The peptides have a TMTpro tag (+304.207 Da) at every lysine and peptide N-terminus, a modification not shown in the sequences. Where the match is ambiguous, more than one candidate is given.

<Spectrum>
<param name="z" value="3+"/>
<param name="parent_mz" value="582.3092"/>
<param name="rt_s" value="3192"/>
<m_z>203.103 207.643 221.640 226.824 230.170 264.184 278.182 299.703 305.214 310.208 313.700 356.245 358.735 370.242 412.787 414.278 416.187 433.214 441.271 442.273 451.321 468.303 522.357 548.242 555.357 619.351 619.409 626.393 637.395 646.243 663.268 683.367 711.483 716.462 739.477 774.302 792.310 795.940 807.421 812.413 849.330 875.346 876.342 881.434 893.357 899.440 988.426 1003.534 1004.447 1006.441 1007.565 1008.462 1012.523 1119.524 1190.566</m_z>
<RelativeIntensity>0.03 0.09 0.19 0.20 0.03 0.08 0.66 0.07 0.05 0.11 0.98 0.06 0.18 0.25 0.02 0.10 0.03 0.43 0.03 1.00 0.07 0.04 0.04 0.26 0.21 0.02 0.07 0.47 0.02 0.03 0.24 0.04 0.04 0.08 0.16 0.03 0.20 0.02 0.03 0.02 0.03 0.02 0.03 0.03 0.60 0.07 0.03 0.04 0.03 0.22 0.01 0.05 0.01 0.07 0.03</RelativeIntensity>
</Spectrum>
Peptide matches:
#1 HLALITEDDGNSR [very high]
Chemical formula: C67[13C]7H122N20[15N]2O26
Monoisotopic mass: 1743.9076 Da
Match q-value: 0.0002
Taxon: Bdellovibrio bacteriovorus
Precursor neutral mass: 1743.906 Da
Residues the ladder does not order: G10-R13
Ion assignments: [(221.640, "b1++"), (278.182, "b2++"), (305.214, "cleaved tag"), (313.700, "b3++"), (370.242, "b4++"), (414.278, "a1"), (416.187, "y4-NH3"), (433.214, "y4"), (442.273, "b1"), (468.303, "b6-H2O++"), (548.242, "y5"), (555.357, "b2"), (626.393, "b3"), (646.243, "y6-NH3"), (663.268, "y6"), (711.483, "a4"), (739.477, "b4"), (774.302, "y7-H2O"), (792.310, "y7"), (875.346, "y8-H2O"), (893.357, "y8"), (988.426, "y9-H2O"), (1006.441, "y9"), (1119.524, "y10"), (1190.566, "y11")]

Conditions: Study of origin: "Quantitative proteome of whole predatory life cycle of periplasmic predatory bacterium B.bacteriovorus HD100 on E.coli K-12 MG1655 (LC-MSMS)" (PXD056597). The sample was taken from Bdellovibrio bacteriovorus HD100. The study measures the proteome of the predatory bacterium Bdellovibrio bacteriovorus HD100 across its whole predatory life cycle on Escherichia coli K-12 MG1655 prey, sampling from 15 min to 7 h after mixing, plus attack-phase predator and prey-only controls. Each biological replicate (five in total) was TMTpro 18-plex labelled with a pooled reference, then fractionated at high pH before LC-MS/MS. Recorded for this sample: strain: HD100 and K-12 MG1655; material: cell pellet; genotype: wild type; medium: Ca/HEPES buffer. The digesting enzyme was trypsin. Run on Orbitrap Fusion Lumos.